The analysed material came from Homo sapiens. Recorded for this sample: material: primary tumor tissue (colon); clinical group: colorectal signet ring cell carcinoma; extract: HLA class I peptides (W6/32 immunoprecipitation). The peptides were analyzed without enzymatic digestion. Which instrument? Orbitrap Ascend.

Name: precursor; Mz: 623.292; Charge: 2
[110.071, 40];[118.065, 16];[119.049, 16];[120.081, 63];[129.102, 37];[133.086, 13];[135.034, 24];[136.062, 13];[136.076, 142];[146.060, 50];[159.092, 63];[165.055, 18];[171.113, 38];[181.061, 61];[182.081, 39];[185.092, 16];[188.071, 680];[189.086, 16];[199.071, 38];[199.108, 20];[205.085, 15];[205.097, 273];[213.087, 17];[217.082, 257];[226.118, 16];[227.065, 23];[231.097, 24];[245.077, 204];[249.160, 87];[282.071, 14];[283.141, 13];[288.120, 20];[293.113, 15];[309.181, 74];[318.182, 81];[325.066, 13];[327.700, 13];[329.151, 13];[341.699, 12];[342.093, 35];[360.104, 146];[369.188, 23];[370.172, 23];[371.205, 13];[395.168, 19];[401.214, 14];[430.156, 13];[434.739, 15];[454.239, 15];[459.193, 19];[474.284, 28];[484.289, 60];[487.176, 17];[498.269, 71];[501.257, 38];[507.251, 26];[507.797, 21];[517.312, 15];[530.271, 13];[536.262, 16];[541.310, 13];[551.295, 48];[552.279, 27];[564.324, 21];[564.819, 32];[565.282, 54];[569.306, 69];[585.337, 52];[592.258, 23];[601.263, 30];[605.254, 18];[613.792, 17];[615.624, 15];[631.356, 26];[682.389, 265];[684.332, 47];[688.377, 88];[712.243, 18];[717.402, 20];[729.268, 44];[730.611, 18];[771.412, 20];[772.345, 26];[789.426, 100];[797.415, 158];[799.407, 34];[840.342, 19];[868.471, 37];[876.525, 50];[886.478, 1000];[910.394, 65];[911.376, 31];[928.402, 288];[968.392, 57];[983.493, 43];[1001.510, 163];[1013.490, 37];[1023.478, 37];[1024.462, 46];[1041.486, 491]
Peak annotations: 205.097 = y1, 318.182 = y2, 517.312 = y4, 631.356 = y5, 688.377 = y6, 789.426 = y7, 886.478 = y8, 1001.510 = y9, 501.257 = y9^2, 245.077 = b2, 360.104 = b3, 729.268 = b7, 928.402 = b9, 1041.486 = b10, 771.412 = y7-H2O, 868.471 = y8-H2O, 434.739 = y8-H2O^2, 983.493 = y9-H2O, 227.065 = b2-H2O, 342.093 = b3-H2O, 712.243 = b7-NH3, 840.342 = b8-NH3, 910.394 = b9-H2O, 911.376 = b9-NH3, 1023.478 = b10-H2O, 1024.462 = b10-NH3, 217.082 = a2, 1013.490 = a10, 171.113 = int(PT-CO), 185.092 = int(DP-CO), 199.108 = int(PT), 213.087 = int(DP), 370.172 = int(PTGN), 371.205 = int(GNKA), 401.214 = int(TGNK), 498.269 = int(PTGNK), 569.306 = int(PTGNKA), 159.092 = immonium W
Likeliest peptide: DEDPTGNKALW, high, 99%
Formula: C54H80N14O20 | Share of listed intensity explained: 58% | Cleavages seen: 8 of 10 | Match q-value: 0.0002 | Protein's organism: Homo sapiens